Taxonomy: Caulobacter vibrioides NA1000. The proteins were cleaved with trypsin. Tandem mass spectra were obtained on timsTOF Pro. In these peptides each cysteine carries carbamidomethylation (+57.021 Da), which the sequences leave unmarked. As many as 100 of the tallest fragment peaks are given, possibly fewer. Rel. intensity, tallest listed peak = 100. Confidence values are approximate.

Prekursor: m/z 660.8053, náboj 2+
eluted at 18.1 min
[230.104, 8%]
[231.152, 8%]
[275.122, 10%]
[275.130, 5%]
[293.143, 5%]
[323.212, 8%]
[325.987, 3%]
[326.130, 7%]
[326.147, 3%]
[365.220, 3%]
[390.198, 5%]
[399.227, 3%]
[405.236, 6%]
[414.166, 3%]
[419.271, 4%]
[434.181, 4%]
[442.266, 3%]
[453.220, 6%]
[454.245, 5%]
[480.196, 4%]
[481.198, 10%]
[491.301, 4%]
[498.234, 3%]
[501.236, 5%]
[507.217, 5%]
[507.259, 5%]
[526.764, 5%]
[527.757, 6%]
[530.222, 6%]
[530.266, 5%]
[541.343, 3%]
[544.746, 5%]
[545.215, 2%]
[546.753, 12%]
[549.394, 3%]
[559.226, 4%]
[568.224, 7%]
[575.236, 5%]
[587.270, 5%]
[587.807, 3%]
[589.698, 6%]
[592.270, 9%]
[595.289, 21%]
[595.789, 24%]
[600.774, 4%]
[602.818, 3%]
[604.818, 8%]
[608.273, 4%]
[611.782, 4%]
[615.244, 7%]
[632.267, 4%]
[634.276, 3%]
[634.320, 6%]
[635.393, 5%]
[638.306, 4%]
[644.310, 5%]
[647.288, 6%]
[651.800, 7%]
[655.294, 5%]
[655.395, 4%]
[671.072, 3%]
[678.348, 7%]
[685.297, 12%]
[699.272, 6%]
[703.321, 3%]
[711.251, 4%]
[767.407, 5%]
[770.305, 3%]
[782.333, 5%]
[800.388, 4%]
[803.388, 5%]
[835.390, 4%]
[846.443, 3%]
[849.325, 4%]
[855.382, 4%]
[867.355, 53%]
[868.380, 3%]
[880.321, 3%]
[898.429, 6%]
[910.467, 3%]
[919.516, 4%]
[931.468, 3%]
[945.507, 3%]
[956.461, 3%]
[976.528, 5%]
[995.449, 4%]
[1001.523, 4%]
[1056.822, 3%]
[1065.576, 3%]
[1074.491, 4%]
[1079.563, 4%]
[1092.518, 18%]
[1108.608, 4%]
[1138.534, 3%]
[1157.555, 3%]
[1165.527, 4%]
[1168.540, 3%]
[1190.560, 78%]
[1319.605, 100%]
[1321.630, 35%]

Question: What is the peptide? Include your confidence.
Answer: MPPKPAMSGMHH
Conf.: 99%

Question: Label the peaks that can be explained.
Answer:
275.122,y2-H2O+
326.147,b3+
434.181,y8++
454.245,b4+
481.198,y4+
498.234,y9++
546.753,y10++
568.224,y5+
595.289,y11++
595.789,y11++ isotope
651.800,prec-H2O++
699.272,y6+
770.305,y7+
867.355,y8+
995.449,y9+
1074.491,y10-H2O+
1092.518,y10+
1165.527,b11+

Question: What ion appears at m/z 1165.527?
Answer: The m/z 1165.527 peak is b11+, meaning the first 11 residues (MPPKPAMSGMH), charge 1+.

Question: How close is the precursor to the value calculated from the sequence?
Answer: The calculated m/z comes out at 660.8041, for an error of +1.8 ppm.

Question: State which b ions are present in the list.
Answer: b3, b4 and b11.